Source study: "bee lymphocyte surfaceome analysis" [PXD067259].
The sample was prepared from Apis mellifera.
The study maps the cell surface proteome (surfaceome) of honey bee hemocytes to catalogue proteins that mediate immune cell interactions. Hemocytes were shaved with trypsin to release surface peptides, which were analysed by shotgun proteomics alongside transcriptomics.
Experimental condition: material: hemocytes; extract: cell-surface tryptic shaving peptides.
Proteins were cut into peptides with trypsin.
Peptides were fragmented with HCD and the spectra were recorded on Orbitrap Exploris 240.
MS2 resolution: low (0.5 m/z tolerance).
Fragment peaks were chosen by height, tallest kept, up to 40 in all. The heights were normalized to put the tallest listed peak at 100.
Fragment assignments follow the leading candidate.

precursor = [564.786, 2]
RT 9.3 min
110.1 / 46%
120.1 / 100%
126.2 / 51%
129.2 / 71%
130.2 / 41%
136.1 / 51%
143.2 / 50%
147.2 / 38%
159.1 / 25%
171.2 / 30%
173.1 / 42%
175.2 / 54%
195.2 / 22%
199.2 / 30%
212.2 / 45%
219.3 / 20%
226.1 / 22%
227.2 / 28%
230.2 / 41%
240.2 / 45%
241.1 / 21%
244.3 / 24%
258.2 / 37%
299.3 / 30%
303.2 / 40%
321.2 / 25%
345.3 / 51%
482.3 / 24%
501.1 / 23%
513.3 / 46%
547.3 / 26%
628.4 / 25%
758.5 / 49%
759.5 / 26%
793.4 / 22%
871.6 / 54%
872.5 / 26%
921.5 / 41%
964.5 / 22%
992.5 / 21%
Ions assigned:
120.1,y1 +T
758.5,y8
871.6,y9 +I
501.1,y10++ +E
258.2,b2 +QE
240.2,b2-H2O
793.4,b7-NH3
992.5,b10-NH3
230.2,a2
759.5,y8 isotope
872.5,y9 isotope
Best match: QEIGRPEAGAT (fairly high, 90%)
Modifications: none
Intensity explained: 30%
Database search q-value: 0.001
Source protein: Heterogeneous nuclear ribonucleoprotein A1, A2/B1 homolog isoform X1 (552027, A0A7M7GPH2)
Protein's organism: Apis mellifera
Measured neutral mass: 1127.557 Da
Cleavage: one end was not made by the enzyme
Residues the ladder does not order: G4-A10